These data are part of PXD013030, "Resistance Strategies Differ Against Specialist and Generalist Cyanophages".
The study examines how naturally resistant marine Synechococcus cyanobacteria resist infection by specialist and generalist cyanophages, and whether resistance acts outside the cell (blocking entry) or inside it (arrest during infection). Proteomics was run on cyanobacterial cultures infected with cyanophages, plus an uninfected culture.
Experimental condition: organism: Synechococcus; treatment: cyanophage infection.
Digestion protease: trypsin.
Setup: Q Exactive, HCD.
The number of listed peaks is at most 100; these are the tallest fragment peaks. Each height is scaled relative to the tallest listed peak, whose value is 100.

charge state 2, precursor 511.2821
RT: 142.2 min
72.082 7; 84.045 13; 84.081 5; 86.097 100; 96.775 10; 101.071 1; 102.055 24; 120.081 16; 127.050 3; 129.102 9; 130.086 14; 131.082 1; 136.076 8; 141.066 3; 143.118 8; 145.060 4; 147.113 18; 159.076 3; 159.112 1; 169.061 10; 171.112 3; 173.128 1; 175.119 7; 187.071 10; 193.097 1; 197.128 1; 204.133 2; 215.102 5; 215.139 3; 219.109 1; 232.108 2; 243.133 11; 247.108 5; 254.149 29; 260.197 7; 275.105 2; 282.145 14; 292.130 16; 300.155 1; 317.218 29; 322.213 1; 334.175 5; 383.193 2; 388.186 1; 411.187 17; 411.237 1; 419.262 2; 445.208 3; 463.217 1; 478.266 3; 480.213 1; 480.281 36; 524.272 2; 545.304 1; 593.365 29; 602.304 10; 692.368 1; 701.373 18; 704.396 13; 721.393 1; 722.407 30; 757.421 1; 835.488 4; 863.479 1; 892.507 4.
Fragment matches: 147.113 = y1, 260.197 = y2, 317.218 = y3, 480.281 = y4, 593.365 = y5, 722.407 = y6, 835.488 = y7, 892.507 = y8, 187.071 = b2, 300.155 = b3, 129.102 = y1-H2O, 130.086 = y1-NH3, 704.396 = y6-H2O, 169.061 = b2-H2O, 282.145 = b3-H2O, 411.187 = b4-H2O, 524.272 = b5-H2O, 102.055 = a1, 159.076 = a2, 143.118 = internal-GI-CO, 171.112 = internal-GI, 215.139 = internal-IE-CO, 243.133 = internal-IE, 334.175 = internal-LYG, 463.217 = internal-ELYG, 84.045 = imm(E-H2O), 84.081 = imm(K-NH3), 86.097 = imm(L/I), 136.076 = imm(Y)
ID: EGIELYGLK 0.99
Modifications: none
Precursor error: +0.5 ppm
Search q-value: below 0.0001
Order not fixed by the main ion series: none